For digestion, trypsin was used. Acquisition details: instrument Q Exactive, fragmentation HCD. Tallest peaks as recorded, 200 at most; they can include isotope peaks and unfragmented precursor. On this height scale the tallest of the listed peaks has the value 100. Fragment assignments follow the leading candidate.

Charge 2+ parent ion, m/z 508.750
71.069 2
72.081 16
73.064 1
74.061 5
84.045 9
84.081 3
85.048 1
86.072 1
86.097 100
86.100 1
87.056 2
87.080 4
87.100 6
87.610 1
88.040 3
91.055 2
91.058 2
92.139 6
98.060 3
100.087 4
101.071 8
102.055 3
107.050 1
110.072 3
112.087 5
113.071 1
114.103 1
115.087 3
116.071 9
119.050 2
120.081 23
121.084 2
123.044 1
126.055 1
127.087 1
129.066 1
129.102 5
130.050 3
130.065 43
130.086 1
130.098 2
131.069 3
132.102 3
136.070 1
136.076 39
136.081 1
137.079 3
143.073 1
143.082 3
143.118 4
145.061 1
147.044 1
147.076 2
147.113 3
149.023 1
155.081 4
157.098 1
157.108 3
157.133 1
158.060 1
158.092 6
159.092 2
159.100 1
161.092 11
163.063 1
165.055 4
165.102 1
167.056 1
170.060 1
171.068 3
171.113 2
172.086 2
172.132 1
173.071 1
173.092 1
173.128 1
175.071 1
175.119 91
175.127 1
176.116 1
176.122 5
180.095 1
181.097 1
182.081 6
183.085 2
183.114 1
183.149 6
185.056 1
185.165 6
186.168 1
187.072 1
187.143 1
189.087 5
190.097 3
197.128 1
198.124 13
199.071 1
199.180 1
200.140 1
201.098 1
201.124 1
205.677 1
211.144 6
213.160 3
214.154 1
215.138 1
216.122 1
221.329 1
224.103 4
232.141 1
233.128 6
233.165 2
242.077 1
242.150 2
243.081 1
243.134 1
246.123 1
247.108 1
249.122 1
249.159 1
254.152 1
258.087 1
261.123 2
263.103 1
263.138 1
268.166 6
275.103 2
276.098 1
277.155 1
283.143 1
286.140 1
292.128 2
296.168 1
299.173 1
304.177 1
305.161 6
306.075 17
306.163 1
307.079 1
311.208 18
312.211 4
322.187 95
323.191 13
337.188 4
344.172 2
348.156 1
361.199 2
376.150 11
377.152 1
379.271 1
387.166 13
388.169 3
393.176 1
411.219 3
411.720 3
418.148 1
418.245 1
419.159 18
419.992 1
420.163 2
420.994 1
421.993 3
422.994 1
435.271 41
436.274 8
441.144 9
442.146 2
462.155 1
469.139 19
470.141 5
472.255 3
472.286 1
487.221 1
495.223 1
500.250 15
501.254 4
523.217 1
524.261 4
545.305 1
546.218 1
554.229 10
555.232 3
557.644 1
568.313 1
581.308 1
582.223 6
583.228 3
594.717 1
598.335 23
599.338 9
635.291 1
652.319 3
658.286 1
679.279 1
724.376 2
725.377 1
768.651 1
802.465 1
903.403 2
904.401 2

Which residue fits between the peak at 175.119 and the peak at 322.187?
The residue matching the gap of 147.068 is phenylalanine (F), residue mass 147.068.

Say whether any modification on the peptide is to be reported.
Yes. The peptide carries the following: trioxidation on C4.

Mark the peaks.
175.119: y(1), 322.187: y(2), 435.271: y(3), 598.335: y(4), 903.403: y(7), 211.144: b(2), 268.166: b(3), 419.159: b(4), 582.223: b(5), 157.108: y(1)-H2O, 158.092: y(1)-NH3, 304.177: y(2)-H2O, 305.161: y(2)-NH3, 418.245: y(3)-NH3, 581.308: y(4)-NH3, 183.149: a(2), 554.229: a(5), 127.087: internal PG-CO, 155.081: internal PG, 249.159: internal YL-CO, 277.155: internal YL, 306.075: internal PGC[+47.9847], 469.139: internal PGC[+47.9847]Y, 86.097: immonium L/I, 112.087: immonium R-NH3, 120.081: immonium F, 136.076: immonium Y, 121.084: immonium F isotope, 137.079: immonium Y isotope, 176.122: y(1) isotope, 306.163: y(2)-NH3 isotope, 307.079: internal PGC[+47.9847] isotope, 323.191: y(2) isotope, 420.163: b(4) isotope, 436.274: y(3) isotope, 470.141: internal PGC[+47.9847]Y isotope, 555.232: a(5) isotope, 583.228: b(5) isotope, 599.338: y(4) isotope, 904.401: y(7) isotope

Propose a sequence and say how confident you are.
LPGC[+47.9847]YLFR [90%]

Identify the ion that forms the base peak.
At m/z 86.097: immonium L/I, corresponding to the immonium ion of leucine or isoleucine.